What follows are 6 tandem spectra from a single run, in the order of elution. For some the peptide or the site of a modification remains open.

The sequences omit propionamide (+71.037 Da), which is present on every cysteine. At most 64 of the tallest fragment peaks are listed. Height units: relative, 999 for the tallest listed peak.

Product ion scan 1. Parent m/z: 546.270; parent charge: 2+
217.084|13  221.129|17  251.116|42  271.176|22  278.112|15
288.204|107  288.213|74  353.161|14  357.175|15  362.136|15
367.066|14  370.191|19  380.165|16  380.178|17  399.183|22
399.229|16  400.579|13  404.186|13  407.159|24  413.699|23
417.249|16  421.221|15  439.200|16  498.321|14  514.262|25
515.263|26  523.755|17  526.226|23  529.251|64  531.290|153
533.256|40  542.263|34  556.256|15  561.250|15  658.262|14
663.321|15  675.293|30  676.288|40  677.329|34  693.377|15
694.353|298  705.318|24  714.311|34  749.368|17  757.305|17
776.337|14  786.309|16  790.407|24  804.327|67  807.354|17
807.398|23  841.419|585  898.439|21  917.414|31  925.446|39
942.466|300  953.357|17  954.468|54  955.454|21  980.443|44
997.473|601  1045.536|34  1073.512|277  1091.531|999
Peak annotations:
288.204: y2+ +LR
417.249: y3+ +E
531.290: y4+ +N
217.084: b2+ +ES
561.250: b5+ +SKE
675.293: b6+ +N
804.327: b7+ +E
917.414: b8+ +L
271.176: y2-NH3+
399.229: y3-H2O+
514.262: y4-NH3+
658.262: b6-NH3+
533.256: a5+
776.337: a7+
1091.531: p+
Candidate sequences:
* ESSKENELR (fairly confident)
Mods: none; Chemical formula: C43H74N14O19; Organism: Homo sapiens; Precursor neutral mass: 1090.525 Da

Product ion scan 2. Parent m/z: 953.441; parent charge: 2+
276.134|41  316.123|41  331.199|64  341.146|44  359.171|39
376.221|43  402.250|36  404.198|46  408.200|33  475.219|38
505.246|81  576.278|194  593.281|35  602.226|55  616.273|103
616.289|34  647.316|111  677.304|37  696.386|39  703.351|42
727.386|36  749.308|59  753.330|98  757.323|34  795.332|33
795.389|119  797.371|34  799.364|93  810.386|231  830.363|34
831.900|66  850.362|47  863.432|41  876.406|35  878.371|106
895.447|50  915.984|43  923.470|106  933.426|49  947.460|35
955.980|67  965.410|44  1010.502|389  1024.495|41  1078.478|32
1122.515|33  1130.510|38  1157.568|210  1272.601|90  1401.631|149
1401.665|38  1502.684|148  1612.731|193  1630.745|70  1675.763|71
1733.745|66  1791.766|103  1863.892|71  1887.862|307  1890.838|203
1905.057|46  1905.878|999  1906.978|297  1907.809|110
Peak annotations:
331.199: y3+ +SPK
576.278: y5+ +CA
647.316: y6+ +A
810.386: y7+ +Y
923.470: y8+ +L
1010.502: y9+ +S
1157.568: y10+ +F
1272.601: y11+ +D
1401.631: y12+ +E
1502.684: y13+ +T
1630.745: y14+ +Q
276.134: b3+ +AGF
404.198: b4+ +Q
505.246: b5+ +T
749.308: b7+ +ED
1612.731: y14-H2O+
616.273: b6-H2O+
878.371: b8-H2O+
965.410: b9-H2O+
1078.478: b10-H2O+
1905.878: p+
Candidate sequences:
* AGFQTEDFSLYACASPK (confident)
Mods: only the fixed ones; Chemical formula: C85H124N20O28S; Organism: Homo sapiens; Precursor neutral mass: 1904.867 Da

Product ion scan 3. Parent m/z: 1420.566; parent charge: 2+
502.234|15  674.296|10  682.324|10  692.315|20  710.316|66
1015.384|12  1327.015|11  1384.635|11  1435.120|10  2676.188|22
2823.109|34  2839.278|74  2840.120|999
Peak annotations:
1015.384: y8+
710.316: b6+
692.315: b6-H2O+
682.324: a6+
2840.120: p+
Candidate sequences:
* TSLCYAPSWVCDGANDCGDYSDER (tentative)
Precursor neutral mass: 2839.117 Da

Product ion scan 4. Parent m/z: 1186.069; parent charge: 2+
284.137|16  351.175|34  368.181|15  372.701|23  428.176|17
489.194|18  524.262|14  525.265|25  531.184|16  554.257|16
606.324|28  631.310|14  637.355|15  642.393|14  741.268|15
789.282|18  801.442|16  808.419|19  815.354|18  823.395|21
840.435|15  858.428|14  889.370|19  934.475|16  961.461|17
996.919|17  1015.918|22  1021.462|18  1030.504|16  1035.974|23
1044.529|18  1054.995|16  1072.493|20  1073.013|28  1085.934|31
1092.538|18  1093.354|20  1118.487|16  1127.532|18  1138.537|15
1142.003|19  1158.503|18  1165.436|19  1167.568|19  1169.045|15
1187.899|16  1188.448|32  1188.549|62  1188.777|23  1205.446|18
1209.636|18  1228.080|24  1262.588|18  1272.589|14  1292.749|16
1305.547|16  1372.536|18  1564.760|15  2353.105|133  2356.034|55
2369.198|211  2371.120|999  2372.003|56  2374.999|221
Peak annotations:
524.262: y3+ +WYR
637.355: y4+ +L
808.419: y6+ +GN
1072.493: y19++
858.428: b9+
1092.538: b11+ +YA
1262.588: y10-NH3+
631.310: y10-H2O++
554.257: b6-NH3+
840.435: b9-H2O+
Candidate sequences:
* QVSAGQTSVYALDENGNLWYR (fairly confident)
Mods: none; Chemical formula: C104H155N29O35; Organism: Homo sapiens; Precursor neutral mass: 2370.123 Da

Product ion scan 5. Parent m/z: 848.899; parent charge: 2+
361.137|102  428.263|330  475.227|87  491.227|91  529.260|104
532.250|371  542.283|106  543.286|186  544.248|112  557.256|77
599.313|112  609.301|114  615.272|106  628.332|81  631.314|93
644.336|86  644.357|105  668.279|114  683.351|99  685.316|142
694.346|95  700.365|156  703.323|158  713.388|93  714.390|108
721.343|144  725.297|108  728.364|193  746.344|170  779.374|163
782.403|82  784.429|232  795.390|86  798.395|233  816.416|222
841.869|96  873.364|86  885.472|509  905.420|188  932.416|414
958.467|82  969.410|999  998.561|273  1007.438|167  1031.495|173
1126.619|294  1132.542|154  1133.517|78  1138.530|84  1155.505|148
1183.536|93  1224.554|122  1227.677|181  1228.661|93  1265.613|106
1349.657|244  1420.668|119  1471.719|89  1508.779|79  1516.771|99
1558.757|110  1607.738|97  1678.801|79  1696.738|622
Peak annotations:
668.279: y5+
725.297: y6+ +G
969.410: y8+ +PF
1155.505: y9+ +W
542.283: b5+
728.364: b6+ +W
905.420: y8-CH4SO+
700.365: a6+
Candidate sequences:
* LLAEDWPFGAEM[+15.9949]CK (fairly confident)
Mods: oxidation on M12; Chemical formula: C76H113N17O23S2; Organism: Homo sapiens; Precursor neutral mass: 1695.783 Da

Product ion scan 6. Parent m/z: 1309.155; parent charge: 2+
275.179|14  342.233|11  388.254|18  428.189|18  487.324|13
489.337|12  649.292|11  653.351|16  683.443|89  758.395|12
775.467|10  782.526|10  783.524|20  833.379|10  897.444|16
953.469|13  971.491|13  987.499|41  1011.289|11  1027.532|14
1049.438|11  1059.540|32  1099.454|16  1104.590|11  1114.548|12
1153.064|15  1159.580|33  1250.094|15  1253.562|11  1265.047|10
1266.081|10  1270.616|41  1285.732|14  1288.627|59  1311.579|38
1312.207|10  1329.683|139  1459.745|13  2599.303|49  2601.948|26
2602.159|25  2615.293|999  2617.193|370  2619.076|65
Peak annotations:
388.254: y4+
487.324: y5+ +V
683.443: y7+ +PV
782.526: y8+ +V
1329.683: y12+
758.395: b7+
987.499: b9+ +TQ
1159.580: b11+ +AT
1288.627: b12+ +E
653.351: b6-H2O+
1270.616: b12-H2O+
Candidate sequences:
* SILIDESTQATEPECM[+15.9949]VPVVLGAK (fairly confident)
Mods: oxidation on M16; Chemical formula: C112H189N27O40S2; Organism: Homo sapiens; Precursor neutral mass: 2616.295 Da

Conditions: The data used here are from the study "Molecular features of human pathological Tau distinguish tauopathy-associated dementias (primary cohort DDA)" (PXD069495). The sample originates from Homo sapiens. Sample details: material: cerebral cortex; clinical group: chronic traumatic encephalopathy; extract: sarkosyl-insoluble fraction. Protein cleavage by trypsin. The instrument was timsTOF Pro.